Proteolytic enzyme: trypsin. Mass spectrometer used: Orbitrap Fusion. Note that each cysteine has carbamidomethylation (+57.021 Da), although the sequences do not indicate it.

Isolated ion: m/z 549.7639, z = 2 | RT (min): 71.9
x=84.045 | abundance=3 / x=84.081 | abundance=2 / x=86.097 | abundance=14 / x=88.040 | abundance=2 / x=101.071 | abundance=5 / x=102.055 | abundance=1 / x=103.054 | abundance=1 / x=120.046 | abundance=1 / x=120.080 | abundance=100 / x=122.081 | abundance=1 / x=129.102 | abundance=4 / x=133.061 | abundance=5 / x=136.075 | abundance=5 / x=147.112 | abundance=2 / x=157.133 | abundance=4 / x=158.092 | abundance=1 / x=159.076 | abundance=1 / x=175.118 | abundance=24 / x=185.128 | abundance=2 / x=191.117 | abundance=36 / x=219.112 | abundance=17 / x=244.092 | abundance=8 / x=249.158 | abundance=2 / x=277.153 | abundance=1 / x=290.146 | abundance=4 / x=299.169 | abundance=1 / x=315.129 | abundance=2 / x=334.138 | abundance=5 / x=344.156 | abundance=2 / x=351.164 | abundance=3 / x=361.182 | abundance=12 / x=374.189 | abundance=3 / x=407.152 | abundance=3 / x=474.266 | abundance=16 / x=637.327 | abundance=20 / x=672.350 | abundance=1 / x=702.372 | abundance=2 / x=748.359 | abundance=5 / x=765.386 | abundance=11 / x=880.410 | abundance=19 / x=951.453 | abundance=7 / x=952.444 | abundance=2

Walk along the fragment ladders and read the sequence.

Since the precursor at m/z 549.7639 has charge 2+, its neutral mass is 1097.513 Da.

Here is the y series, read from the C-terminus and starting from water plus a proton (19.018):
y1 175.118: +156.100 = R
y2 290.146: +115.028 = D
y3 361.182: +71.036 = A
y4 474.266: +113.084 = L/I
y5 637.327: +163.061 = Y
y6 765.386: +128.059 = Q
y7 880.410: +115.024 = D
y8 951.453: +71.043 = A
Interval from the last y ion to the full peptide (MH+): 147.07 = F

b-ion series, N-terminus onward, starting at 1.007 (a proton):
b2 219.112: +218.105 = a gap that may be A + F (this step gives no order)
b3 334.138: +115.026 = D

Matched peptide: FADQYIADR. Calculated mass: 1097.514 Da. The mass differences alone cannot distinguish L from I.

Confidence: secure
Peak annotations: immonium Q-NH3 84.05 | immonium L/I 86.10 | immonium D 88.04 | immonium Q 101.07 | immonium F 120.08 | immonium Y 136.08 | IA-CO internal 157.13 | y1-NH3 158.09 | y1 175.12 | IA internal 185.13 | a2 191.12 | b2 219.11 | DQ internal 244.09 | YI-CO internal 249.16 | YI internal 277.15 | y2 290.15 | ADQ internal 315.13 | b3 334.14 | y3-NH3 344.16 | y3 361.18 | y6-H2O^2+ 374.19 | DQY internal 407.15 | y4 474.27 | y5 637.33 | y6-NH3 748.36 | y6 765.39 | y7 880.41 | y8 951.45